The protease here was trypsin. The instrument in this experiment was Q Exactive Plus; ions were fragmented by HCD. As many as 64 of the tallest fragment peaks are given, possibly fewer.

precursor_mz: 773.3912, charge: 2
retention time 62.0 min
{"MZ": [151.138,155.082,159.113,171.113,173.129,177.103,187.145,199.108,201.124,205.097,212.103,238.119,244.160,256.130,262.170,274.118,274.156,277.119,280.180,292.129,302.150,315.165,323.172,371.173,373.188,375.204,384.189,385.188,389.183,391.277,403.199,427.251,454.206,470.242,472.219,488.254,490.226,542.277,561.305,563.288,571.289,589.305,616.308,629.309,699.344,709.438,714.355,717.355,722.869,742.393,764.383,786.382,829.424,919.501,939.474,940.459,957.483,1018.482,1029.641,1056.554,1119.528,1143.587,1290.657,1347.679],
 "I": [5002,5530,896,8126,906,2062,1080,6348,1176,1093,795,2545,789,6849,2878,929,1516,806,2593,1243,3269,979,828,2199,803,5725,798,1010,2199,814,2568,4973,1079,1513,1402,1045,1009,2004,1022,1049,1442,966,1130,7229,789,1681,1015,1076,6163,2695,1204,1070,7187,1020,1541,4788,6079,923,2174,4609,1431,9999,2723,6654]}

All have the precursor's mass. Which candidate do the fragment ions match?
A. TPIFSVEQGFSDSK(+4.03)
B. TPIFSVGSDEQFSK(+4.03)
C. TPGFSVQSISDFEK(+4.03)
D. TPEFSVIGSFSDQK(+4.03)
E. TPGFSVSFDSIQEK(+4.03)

Select C (TPGFSVQSISDFEK(+4.03)). Tally of matched b and y ions: 4 for A, 4 for B, 20 for C, 4 for D and 13 for E.

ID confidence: almost certain, 99%
Fragment matches:
1143.587 y10
171.113 a2
629.309 y5
829.424 y7
256.130 b3
1347.679 y12
199.108 b2
722.869 y13 2+
957.483 y8
375.204 a4
155.082 internal PG
151.138 y1
427.251 y3
940.459 y8-NH3
1056.554 y9
302.150 internal PGF
262.170 y2-H2O
1290.657 y11
742.393 y6
280.180 y2
403.199 b4
238.119 b3-H2O
389.183 internal PGFS
177.103 internal GF-CO
542.277 y4
939.474 y8-H2O
470.242 y8-H2O 2+
571.289 b6-H2O
1119.528 b11
472.219 b5-H2O
292.129 internal GFS
764.383 p-H2O 2+
201.124 internal SI
616.308 internal PGFSVQ
205.097 internal GF
717.355 b7
786.382 b8-H2O
563.288 y10-H2O 2+
488.254 internal PGFSV
561.305 a6
714.355 y13-NH3 2+
385.188 b4-H2O
490.226 b5
315.165 internal SVQ
589.305 b6
274.118 internal GFS-H2O
173.129 internal SI-CO
277.119 internal FE
699.344 b7-H2O